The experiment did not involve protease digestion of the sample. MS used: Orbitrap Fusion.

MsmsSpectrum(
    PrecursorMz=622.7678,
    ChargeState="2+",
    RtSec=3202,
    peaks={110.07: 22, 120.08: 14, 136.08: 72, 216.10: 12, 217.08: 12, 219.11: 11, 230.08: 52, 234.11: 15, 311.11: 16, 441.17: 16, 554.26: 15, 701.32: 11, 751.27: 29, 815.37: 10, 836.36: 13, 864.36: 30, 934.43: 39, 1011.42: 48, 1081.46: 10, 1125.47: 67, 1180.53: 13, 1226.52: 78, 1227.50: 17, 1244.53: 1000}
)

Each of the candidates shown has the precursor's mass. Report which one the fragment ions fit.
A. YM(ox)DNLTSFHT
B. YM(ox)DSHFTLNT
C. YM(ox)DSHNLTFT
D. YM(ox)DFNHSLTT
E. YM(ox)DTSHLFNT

E
Matched b and y ion counts: 4 for A, 6 for B, 4 for C, 4 for D and 8 for E.

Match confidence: 0.99
Peak labels:
- y2, 234.11
- y8, 934.43
- y9, 1081.46
- b2, 311.11
- b6, 751.27
- b7, 864.36
- b8, 1011.42
- b9, 1125.47
- y2-H2O, 216.10
- y2-NH3, 217.08
- y6-NH3, 701.32
- a7, 836.36
- precursor, 1244.53
- DTSH internal, 441.17
- imm(H), 110.07
- imm(F), 120.08
- imm(Y), 136.08